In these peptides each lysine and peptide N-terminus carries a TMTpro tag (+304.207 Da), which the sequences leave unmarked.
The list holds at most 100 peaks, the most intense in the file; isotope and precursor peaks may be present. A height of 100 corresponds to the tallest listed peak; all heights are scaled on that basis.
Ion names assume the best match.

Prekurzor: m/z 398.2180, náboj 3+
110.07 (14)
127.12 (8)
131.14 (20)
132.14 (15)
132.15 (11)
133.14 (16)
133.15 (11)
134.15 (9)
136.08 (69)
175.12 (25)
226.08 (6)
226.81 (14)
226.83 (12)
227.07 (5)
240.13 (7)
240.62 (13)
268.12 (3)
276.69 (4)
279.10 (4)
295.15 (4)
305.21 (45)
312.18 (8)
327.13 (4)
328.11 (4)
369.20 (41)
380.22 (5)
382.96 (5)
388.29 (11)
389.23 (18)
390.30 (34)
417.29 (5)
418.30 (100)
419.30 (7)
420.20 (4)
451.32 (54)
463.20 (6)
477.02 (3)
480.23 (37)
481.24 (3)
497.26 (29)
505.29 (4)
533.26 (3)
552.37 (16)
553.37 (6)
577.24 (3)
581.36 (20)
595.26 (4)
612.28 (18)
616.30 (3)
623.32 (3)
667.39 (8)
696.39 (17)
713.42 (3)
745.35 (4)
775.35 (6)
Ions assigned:
m/z 175.12: y1+ +R
m/z 312.18: y2+ +H
m/z 369.20: y3+ +G
m/z 497.26: y4+ +Q
m/z 612.28: y5+ +D
m/z 775.35: y6+ +Y
m/z 418.30: b1+ +L
m/z 581.36: b2+ +Y
m/z 696.39: b3+ +D
m/z 295.15: y2-NH3+
m/z 480.23: y4-NH3+
m/z 240.62: y4-NH3++
m/z 595.26: y5-NH3+
m/z 390.30: a1+
m/z 279.10: YD internal
m/z 110.07: immonium H
m/z 136.08: immonium Y
m/z 305.21: tag ion
m/z 127.12: reporter ion
m/z 131.14: reporter ion
m/z 132.14: reporter ion
m/z 132.15: reporter ion
m/z 133.14: reporter ion
m/z 133.15: reporter ion
m/z 134.15: reporter ion
m/z 419.30: b1+ 13C
m/z 481.24: y4-NH3+ 13C
Leading candidate: LYDQGHR (prob. 0.99)
Modifications: only the fixed ones
Theoretical neutral mass: 1191.6321 Da
Error: +0.1 ppm
Explained intensity: 73%
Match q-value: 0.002

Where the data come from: The proteins had been digested by trypsin. The data come from Orbitrap Fusion Lumos.